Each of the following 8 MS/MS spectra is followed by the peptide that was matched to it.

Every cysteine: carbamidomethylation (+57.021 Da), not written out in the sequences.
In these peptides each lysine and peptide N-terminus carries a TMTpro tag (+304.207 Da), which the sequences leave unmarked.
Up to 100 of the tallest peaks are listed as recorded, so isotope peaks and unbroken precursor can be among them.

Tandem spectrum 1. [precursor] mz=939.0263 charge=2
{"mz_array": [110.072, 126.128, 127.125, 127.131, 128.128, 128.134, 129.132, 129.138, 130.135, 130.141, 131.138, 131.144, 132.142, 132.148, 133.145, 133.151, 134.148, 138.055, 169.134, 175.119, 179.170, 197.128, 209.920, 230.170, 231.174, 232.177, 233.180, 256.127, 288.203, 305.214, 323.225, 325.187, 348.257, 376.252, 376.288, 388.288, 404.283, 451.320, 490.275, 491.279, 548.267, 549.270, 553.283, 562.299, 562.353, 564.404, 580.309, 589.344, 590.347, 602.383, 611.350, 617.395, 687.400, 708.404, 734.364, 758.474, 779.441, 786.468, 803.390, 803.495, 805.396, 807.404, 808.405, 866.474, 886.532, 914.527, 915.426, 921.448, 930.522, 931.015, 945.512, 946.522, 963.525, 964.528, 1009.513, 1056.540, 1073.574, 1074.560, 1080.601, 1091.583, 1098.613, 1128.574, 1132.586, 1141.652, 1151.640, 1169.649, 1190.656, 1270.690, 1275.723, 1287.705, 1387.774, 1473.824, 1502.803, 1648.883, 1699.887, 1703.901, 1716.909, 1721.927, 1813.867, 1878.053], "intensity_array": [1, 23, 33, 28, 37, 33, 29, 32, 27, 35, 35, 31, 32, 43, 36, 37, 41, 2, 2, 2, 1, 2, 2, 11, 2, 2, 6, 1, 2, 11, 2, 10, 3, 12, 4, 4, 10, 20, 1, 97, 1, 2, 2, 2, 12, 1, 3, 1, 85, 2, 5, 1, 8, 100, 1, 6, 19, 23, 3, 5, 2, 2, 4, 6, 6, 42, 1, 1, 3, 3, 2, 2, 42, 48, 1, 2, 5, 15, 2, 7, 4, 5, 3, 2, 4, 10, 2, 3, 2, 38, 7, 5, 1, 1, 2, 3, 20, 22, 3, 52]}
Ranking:
1) ADVPVQPSAPCK, probability 99%
Modifications: only the fixed ones
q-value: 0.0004
Organism: Python bivittatus
Ions assigned: 126.128 = reporter ion; 127.125 = reporter ion; 127.131 = reporter ion; 128.128 = reporter ion; 128.134 = reporter ion; 129.132 = reporter ion; 129.138 = reporter ion; 130.135 = reporter ion; 130.141 = reporter ion; 131.138 = reporter ion; 131.144 = reporter ion; 132.142 = reporter ion; 132.148 = reporter ion; 133.145 = reporter ion; 133.151 = reporter ion; 134.148 = reporter ion; 169.134 = int(VP-CO); 197.128 = int(VP); 256.127 = int(PSA); 305.214 = intact tag; 325.187 = int(PVQ); 348.257 = a1; 376.252 = b1; 451.320 = y1; 491.279 = b2; 562.353 = a3; 580.309 = int(PVQPSA); 590.347 = b3; 611.350 = y2; 687.400 = b4; 708.404 = y3; 758.474 = a5; 779.441 = y4; 786.468 = b5; 866.474 = y5; 886.532 = a6; 914.527 = b6; 930.522 = precursor-NH3^2; 931.015 = precursor-NH3^2 iso1; 945.512 = y6-H2O; 946.522 = y6-H2O iso1; 963.525 = y6; 964.528 = y6 iso1; 1073.574 = y7-H2O; 1074.560 = y7-NH3; 1080.601 = b8-H2O; 1091.583 = y7; 1098.613 = b8; 1141.652 = a9; 1151.640 = b9-H2O; 1169.649 = b9; 1190.656 = y8; 1270.690 = y9-NH3; 1287.705 = y9

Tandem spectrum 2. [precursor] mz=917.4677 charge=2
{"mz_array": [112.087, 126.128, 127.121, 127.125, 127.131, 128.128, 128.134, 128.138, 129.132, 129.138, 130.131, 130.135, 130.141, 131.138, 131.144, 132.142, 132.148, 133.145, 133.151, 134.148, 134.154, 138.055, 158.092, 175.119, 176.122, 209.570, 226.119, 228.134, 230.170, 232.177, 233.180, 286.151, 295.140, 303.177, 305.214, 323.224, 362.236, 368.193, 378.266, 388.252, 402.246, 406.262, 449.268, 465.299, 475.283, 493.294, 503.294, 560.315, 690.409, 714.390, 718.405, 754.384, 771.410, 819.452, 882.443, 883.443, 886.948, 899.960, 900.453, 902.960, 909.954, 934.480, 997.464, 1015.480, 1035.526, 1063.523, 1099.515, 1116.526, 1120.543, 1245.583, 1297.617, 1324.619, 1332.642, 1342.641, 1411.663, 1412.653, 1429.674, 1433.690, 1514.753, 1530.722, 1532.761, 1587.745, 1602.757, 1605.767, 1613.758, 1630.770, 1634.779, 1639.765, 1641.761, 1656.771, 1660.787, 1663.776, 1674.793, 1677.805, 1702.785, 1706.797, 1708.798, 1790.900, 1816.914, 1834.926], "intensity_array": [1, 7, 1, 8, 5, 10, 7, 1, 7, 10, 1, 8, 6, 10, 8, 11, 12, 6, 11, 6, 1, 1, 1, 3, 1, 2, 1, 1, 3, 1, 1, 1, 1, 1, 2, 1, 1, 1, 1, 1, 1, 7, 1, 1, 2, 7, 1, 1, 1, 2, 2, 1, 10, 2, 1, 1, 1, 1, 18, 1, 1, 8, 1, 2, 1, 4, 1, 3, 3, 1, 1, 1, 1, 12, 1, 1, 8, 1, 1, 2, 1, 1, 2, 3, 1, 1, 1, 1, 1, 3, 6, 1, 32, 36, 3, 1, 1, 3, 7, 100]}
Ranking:
1) TSPQTDEGPGGTVQR, probability 99%
Modifications: only the fixed ones
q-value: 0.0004
Organism: Python bivittatus
Ions assigned: 112.087 = Imm-R-NH3; 126.128 = reporter ion; 127.121 = reporter ion; 127.125 = reporter ion; 127.131 = reporter ion; 128.128 = reporter ion; 128.134 = reporter ion; 128.138 = reporter ion; 129.132 = reporter ion; 129.138 = reporter ion; 130.131 = reporter ion; 130.135 = reporter ion; 130.141 = reporter ion; 131.138 = reporter ion; 131.144 = reporter ion; 132.142 = reporter ion; 132.148 = reporter ion; 133.145 = reporter ion; 133.151 = reporter ion; 134.148 = reporter ion; 134.154 = reporter ion; 158.092 = y1-NH3; 175.119 = y1; 176.122 = y1 iso1; 286.151 = y2-NH3; 303.177 = y2; 305.214 = intact tag; 378.266 = a1; 402.246 = y3; 406.262 = b1; 465.299 = a2; 475.283 = b2-H2O; 493.294 = b2; 503.294 = y4; 560.315 = y5; 690.409 = a4; 714.390 = y7; 718.405 = b4; 754.384 = y8-NH3; 771.410 = y8; 819.452 = b5; 882.443 = y9-H2O; 900.453 = y9; 934.480 = b6; 997.464 = y10-H2O; 1015.480 = y10; 1035.526 = a7; 1063.523 = b7; 1116.526 = y11; 1120.543 = b8; 1324.619 = y13-NH3

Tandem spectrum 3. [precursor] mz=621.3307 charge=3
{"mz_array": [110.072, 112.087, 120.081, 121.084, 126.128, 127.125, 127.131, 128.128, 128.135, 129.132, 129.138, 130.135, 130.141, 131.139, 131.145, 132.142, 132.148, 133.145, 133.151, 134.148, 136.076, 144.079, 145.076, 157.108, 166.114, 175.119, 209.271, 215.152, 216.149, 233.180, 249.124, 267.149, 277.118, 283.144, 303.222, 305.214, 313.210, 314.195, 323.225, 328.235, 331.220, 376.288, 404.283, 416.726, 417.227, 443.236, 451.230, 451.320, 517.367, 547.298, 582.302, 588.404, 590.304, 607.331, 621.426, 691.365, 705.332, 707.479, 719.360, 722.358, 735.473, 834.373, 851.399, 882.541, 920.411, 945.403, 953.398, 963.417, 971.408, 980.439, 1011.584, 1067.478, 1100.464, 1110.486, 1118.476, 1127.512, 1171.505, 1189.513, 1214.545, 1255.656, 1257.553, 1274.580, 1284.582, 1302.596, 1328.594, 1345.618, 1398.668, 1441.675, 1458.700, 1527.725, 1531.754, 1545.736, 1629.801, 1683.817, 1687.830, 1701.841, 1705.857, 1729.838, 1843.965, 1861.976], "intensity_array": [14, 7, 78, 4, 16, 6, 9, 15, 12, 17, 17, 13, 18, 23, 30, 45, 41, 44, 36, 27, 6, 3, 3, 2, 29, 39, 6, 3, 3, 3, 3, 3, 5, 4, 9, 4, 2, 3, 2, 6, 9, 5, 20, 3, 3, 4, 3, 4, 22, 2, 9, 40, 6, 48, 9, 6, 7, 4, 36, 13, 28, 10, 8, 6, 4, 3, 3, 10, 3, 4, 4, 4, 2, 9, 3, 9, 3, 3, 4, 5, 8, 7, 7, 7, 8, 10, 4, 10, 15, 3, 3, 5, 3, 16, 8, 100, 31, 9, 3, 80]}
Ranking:
1) VLAFFEEDFERR, probability 99%
Modifications: only the fixed ones
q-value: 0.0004
Organism: Python bivittatus
Ions assigned: 112.087 = Imm-R-NH3; 120.081 = Imm-F; 121.084 = Imm-F iso1; 126.128 = reporter ion; 127.125 = reporter ion; 127.131 = reporter ion; 128.128 = reporter ion; 128.135 = reporter ion; 129.132 = reporter ion; 129.138 = reporter ion; 130.135 = reporter ion; 130.141 = reporter ion; 131.139 = reporter ion; 131.145 = reporter ion; 132.142 = reporter ion; 132.148 = reporter ion; 133.145 = reporter ion; 133.151 = reporter ion; 134.148 = reporter ion; 157.108 = y1-H2O; 166.114 = y2^2; 175.119 = y1; 249.124 = int(FE-CO); 277.118 = int(FE); 305.214 = intact tag; 313.210 = y2-H2O; 314.195 = y2-NH3; 331.220 = y2; 376.288 = a1; 404.283 = b1; 443.236 = y3-NH3; 517.367 = b2; 588.404 = b3; 590.304 = y4-NH3; 607.331 = y4; 705.332 = y5-NH3; 707.479 = a4; 722.358 = y5; 735.473 = b4; 834.373 = y6-NH3; 851.399 = y6; 882.541 = b5; 963.417 = y7-NH3; 980.439 = y7; 1011.584 = b6; 1110.486 = y8-NH3; 1127.512 = y8; 1255.656 = b8; 1257.553 = y9-NH3; 1274.580 = y9; 1328.594 = y10-NH3; 1345.618 = y10; 1441.675 = y11-NH3; 1458.700 = y11; 1531.754 = b10; 1861.976 = precursor

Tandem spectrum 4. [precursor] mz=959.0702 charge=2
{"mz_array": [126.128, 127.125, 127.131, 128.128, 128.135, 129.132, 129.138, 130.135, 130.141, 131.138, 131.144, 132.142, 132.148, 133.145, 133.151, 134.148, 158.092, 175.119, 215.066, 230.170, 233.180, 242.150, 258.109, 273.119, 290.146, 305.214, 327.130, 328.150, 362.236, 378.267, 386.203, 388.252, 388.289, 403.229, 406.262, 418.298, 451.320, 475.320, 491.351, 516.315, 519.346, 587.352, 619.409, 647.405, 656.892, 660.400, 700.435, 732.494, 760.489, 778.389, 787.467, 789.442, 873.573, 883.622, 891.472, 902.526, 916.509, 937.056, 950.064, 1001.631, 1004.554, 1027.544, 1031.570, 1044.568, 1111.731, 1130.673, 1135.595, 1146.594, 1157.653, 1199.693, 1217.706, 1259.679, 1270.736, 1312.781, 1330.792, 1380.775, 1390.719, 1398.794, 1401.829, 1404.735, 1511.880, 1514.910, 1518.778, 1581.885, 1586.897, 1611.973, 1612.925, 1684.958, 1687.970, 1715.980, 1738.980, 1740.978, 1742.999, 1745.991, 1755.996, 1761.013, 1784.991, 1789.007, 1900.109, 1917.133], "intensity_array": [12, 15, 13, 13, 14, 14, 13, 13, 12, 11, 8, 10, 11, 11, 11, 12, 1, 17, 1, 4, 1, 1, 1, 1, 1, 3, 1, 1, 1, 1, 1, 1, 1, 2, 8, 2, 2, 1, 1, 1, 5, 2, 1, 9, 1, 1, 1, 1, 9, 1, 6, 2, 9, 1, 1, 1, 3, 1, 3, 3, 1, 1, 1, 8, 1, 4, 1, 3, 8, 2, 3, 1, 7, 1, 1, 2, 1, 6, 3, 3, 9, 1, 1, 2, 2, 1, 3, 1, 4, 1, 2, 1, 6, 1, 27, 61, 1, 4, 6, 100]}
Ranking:
1) TLQLIQESLAIIDR, probability 99%
Modifications: only the fixed ones
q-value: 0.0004
Organism: Python bivittatus
Ions assigned: 126.128 = reporter ion; 127.125 = reporter ion; 127.131 = reporter ion; 128.128 = reporter ion; 128.135 = reporter ion; 129.132 = reporter ion; 129.138 = reporter ion; 130.135 = reporter ion; 130.141 = reporter ion; 131.138 = reporter ion; 131.144 = reporter ion; 132.142 = reporter ion; 132.148 = reporter ion; 133.145 = reporter ion; 133.151 = reporter ion; 134.148 = reporter ion; 158.092 = y1-NH3; 175.119 = y1; 273.119 = y2-NH3; 290.146 = y2; 305.214 = intact tag; 378.267 = a1; 386.203 = y3-NH3; 403.229 = y3; 406.262 = b1; 491.351 = a2; 516.315 = y4; 519.346 = b2; 587.352 = y5; 619.409 = a3; 647.405 = b3; 700.435 = y6; 732.494 = a4; 760.489 = b4; 787.467 = y7; 873.573 = b5; 916.509 = y8; 950.064 = precursor-H2O^2; 1001.631 = b6; 1027.544 = y9-NH3; 1044.568 = y9; 1130.673 = b7; 1157.653 = y10; 1199.693 = b8-H2O; 1217.706 = b8; 1270.736 = y11; 1312.781 = b9-H2O; 1330.792 = b9; 1380.775 = y12-H2O; 1398.794 = y12; 1401.829 = b10; 1511.880 = y13; 1514.910 = b11; 1917.133 = precursor

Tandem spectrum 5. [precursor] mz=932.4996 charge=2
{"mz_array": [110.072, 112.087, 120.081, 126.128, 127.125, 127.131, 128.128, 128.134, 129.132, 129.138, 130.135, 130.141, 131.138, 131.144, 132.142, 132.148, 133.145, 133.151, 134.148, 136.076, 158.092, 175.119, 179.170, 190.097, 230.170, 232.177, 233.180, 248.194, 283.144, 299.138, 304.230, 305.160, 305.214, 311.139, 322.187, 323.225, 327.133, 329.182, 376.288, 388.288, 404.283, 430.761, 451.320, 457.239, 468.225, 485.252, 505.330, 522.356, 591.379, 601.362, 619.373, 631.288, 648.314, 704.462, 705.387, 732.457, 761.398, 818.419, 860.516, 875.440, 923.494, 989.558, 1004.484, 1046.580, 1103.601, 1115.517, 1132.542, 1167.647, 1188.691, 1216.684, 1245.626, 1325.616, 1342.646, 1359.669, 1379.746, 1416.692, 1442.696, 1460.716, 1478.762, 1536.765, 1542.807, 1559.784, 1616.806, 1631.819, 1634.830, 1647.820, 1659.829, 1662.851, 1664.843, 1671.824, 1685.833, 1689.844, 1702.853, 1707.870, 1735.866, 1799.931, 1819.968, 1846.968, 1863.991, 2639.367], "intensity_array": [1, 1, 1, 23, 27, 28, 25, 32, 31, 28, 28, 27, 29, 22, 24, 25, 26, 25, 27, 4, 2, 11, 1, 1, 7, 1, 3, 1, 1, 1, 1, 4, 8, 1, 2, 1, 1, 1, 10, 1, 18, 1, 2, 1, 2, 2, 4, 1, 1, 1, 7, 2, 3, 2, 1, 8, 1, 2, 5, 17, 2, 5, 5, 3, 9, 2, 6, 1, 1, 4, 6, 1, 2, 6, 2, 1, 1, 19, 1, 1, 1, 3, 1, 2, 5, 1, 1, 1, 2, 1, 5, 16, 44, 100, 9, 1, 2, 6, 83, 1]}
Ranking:
1) VTNLQEGGIYYFR, probability 99%
Modifications: only the fixed ones
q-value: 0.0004
Organism: Python bivittatus
Ions assigned: 112.087 = Imm-R-NH3; 120.081 = Imm-F; 126.128 = reporter ion; 127.125 = reporter ion; 127.131 = reporter ion; 128.128 = reporter ion; 128.134 = reporter ion; 129.132 = reporter ion; 129.138 = reporter ion; 130.135 = reporter ion; 130.141 = reporter ion; 131.138 = reporter ion; 131.144 = reporter ion; 132.142 = reporter ion; 132.148 = reporter ion; 133.145 = reporter ion; 133.151 = reporter ion; 134.148 = reporter ion; 136.076 = Imm-Y; 158.092 = y1-NH3; 175.119 = y1; 305.160 = y2-NH3; 305.214 = intact tag; 322.187 = y2; 329.182 = int(TNL); 376.288 = a1; 404.283 = b1; 457.239 = int(TNLQ); 468.225 = y3-NH3; 485.252 = y3; 505.330 = b2; 591.379 = a3; 601.362 = b3-H2O; 619.373 = b3; 631.288 = y4-NH3; 648.314 = y4; 704.462 = a4; 732.457 = b4; 761.398 = y5; 818.419 = y6; 860.516 = b5; 875.440 = y7; 923.494 = precursor-H2O^2; 989.558 = b6; 1004.484 = y8; 1046.580 = b7; 1103.601 = b8; 1115.517 = y9-NH3; 1132.542 = y9; 1188.691 = a9; 1216.684 = b9; 1245.626 = y10; 1342.646 = y11-NH3; 1359.669 = y11; 1379.746 = b10; 1442.696 = y12-H2O; 1460.716 = y12; 1542.807 = b11; 1863.991 = precursor

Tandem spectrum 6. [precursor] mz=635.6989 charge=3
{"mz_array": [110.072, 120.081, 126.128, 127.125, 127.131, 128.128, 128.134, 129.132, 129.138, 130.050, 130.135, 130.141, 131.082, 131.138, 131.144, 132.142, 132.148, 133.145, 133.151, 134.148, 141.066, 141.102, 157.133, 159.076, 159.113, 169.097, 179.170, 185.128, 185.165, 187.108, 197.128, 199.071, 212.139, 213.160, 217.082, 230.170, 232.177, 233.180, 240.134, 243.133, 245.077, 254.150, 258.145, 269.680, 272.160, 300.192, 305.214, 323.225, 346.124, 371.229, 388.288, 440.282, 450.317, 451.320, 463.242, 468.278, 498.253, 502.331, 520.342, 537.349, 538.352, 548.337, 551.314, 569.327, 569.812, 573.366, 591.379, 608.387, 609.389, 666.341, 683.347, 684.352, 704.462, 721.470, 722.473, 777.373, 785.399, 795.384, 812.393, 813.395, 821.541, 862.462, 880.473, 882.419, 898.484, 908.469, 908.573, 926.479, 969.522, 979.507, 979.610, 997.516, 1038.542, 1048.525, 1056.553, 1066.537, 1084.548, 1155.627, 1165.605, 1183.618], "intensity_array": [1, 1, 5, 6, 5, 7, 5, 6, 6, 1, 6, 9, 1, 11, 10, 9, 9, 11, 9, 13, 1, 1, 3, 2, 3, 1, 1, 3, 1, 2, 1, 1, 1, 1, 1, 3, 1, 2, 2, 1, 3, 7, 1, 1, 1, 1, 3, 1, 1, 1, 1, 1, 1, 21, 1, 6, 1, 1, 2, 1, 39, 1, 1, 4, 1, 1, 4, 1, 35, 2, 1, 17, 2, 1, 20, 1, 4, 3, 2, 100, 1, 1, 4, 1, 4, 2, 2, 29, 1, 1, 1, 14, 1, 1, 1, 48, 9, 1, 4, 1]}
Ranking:
1) YTDEIASVLASK, probability 99%
Modifications: only the fixed ones
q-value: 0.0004
Organism: Python bivittatus
Ions assigned: 126.128 = reporter ion; 127.125 = reporter ion; 127.131 = reporter ion; 128.128 = reporter ion; 128.134 = reporter ion; 129.132 = reporter ion; 129.138 = reporter ion; 130.135 = reporter ion; 130.141 = reporter ion; 131.082 = int(AS-CO); 131.138 = reporter ion; 131.144 = reporter ion; 132.142 = reporter ion; 132.148 = reporter ion; 133.145 = reporter ion; 133.151 = reporter ion; 134.148 = reporter ion; 141.066 = int(AS-H2O); 157.133 = int(IA-CO); 159.076 = int(AS); 159.113 = int(SV-CO); 169.097 = int(SV-H2O); 185.128 = int(IA); 185.165 = int(VL-CO); 187.108 = int(SV); 199.071 = int(TD-H2O); 213.160 = int(VL); 217.082 = int(TD); 240.134 = int(ASV-H2O); 243.133 = int(EI); 245.077 = int(DE); 254.150 = int(IAS-H2O); 258.145 = int(ASV); 269.680 = y2^2; 272.160 = int(IAS); 300.192 = int(SVL); 305.214 = intact tag; 346.124 = int(TDE); 371.229 = int(IASV); 440.282 = a1; 451.320 = y1; 468.278 = b1; 520.342 = y2-H2O; 538.352 = y2; 551.314 = b2-H2O; 569.327 = b2; 591.379 = y3-H2O; 609.389 = y3; 666.341 = b3-H2O; 684.352 = b3; 704.462 = y4-H2O; 722.473 = y4; 785.399 = a4; 795.384 = b4-H2O; 813.395 = b4; 821.541 = y5; 898.484 = a5; 908.469 = b5-H2O; 908.573 = y6; 926.479 = b5; 969.522 = a6; 979.507 = b6-H2O; 979.610 = y7; 997.516 = b6; 1056.553 = a7; 1066.537 = b7-H2O; 1084.548 = b7; 1155.627 = a8; 1165.605 = b8-H2O; 1183.618 = b8

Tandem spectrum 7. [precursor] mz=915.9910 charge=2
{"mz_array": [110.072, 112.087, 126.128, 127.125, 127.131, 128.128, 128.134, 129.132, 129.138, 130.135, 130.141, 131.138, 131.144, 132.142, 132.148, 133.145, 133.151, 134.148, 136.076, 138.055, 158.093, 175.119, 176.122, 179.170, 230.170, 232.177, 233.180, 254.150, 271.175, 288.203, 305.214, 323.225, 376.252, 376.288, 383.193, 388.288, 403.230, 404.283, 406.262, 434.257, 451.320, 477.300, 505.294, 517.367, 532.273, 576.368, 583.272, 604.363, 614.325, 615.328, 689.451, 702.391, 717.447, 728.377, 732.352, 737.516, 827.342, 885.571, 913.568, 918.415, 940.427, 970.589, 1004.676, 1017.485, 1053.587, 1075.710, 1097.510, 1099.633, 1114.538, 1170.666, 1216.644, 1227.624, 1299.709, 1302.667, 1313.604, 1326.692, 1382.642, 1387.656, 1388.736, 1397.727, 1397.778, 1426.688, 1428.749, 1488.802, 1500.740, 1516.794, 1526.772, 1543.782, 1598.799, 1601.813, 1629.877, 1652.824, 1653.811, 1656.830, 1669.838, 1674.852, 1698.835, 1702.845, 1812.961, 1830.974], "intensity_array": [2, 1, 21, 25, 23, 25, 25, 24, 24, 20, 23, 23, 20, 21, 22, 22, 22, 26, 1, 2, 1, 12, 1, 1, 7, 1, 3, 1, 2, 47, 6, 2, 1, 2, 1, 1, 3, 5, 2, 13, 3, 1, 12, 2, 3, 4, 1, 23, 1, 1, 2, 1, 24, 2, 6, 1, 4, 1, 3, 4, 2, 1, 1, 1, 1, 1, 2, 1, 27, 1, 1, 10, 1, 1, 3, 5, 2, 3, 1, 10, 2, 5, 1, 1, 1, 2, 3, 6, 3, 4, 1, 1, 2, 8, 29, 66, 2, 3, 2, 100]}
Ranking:
1) EAVLPVGEAEEDIR, probability 99%
Modifications: only the fixed ones
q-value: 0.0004
Organism: Python bivittatus
Ions assigned: 112.087 = Imm-R-NH3; 126.128 = reporter ion; 127.125 = reporter ion; 127.131 = reporter ion; 128.128 = reporter ion; 128.134 = reporter ion; 129.132 = reporter ion; 129.138 = reporter ion; 130.135 = reporter ion; 130.141 = reporter ion; 131.138 = reporter ion; 131.144 = reporter ion; 132.142 = reporter ion; 132.148 = reporter ion; 133.145 = reporter ion; 133.151 = reporter ion; 134.148 = reporter ion; 158.093 = y1-NH3; 175.119 = y1; 176.122 = y1 iso1; 254.150 = int(PVG); 271.175 = y2-NH3; 288.203 = y2; 305.214 = intact tag; 383.193 = int(PVGE); 403.230 = y3; 406.262 = a1; 434.257 = b1; 477.300 = a2; 505.294 = b2; 532.273 = y4; 576.368 = a3; 583.272 = int(PVGEAE); 604.363 = b3; 689.451 = a4; 717.447 = b4; 732.352 = y6; 885.571 = a6; 913.568 = b6; 918.415 = y8; 970.589 = b7; 1017.485 = y9; 1097.510 = y10-NH3; 1099.633 = b8; 1114.538 = y10; 1170.666 = b9; 1227.624 = y11; 1299.709 = b10; 1326.692 = y12; 1397.727 = y13; 1428.749 = b11; 1543.782 = b12; 1830.974 = precursor

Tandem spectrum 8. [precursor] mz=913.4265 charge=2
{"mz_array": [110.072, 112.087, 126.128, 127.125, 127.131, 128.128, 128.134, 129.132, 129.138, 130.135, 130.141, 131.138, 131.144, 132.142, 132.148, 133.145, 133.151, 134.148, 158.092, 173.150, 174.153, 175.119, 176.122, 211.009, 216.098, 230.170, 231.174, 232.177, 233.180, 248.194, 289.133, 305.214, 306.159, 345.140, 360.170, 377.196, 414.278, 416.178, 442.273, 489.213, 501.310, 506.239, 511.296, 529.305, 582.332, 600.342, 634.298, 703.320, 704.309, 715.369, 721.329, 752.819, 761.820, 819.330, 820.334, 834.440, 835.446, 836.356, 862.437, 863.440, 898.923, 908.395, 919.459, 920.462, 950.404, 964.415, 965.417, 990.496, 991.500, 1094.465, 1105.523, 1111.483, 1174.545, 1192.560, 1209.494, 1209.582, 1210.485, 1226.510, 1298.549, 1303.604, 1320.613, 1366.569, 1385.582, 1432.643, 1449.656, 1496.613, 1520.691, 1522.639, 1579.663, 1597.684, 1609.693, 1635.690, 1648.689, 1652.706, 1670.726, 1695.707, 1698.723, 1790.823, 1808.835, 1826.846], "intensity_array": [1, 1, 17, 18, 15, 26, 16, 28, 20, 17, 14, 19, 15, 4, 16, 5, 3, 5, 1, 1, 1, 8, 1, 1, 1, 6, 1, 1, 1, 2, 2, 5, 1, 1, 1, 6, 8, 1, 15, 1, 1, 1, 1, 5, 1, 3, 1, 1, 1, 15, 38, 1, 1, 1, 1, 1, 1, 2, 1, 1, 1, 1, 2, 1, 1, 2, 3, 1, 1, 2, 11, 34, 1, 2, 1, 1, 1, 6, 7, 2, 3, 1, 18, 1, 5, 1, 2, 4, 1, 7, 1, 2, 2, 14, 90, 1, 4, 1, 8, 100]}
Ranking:
1) HSADFGADSQEAMR, probability 99%
Modifications: only the fixed ones
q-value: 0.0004
Organism: Python bivittatus
Ions assigned: 110.072 = Imm-H; 112.087 = Imm-R-NH3; 126.128 = reporter ion; 127.125 = reporter ion; 127.131 = reporter ion; 128.128 = reporter ion; 128.134 = reporter ion; 129.132 = reporter ion; 129.138 = reporter ion; 130.135 = reporter ion; 130.141 = reporter ion; 131.138 = reporter ion; 131.144 = reporter ion; 132.142 = reporter ion; 132.148 = reporter ion; 133.145 = reporter ion; 133.151 = reporter ion; 134.148 = reporter ion; 158.092 = y1-NH3; 175.119 = y1; 176.122 = y1 iso1; 289.133 = y2-NH3; 305.214 = intact tag; 306.159 = y2; 345.140 = int(SQE); 360.170 = y3-NH3; 377.196 = y3; 414.278 = a1; 416.178 = int(SQEA); 442.273 = b1; 489.213 = y4-NH3; 501.310 = a2; 506.239 = y4; 511.296 = b2-H2O; 529.305 = b2; 582.332 = b3-H2O; 600.342 = b3; 634.298 = y5; 703.320 = y6-H2O; 704.309 = y6-NH3; 715.369 = b4; 721.329 = y6; 819.330 = y7-NH3; 834.440 = a5; 835.446 = a5 iso1; 836.356 = y7; 862.437 = b5; 863.440 = b5 iso1; 919.459 = b6; 920.462 = b6 iso1; 964.415 = y9; 990.496 = b7; 991.500 = b7 iso1; 1094.465 = y10-NH3; 1105.523 = b8; 1111.483 = y10; 1174.545 = b9-H2O; 1192.560 = b9; 1209.494 = y11-NH3; 1226.510 = y11; 1320.613 = b10; 1366.569 = y13-H2O; 1449.656 = b11; 1520.691 = b12

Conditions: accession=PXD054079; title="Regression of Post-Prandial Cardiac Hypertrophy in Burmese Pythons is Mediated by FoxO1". Source species: Python bivittatus. The proteins underwent trypsin digestion. MS instrument: Q Exactive HF-X. Note that fragments of known charge are reported as if singly charged.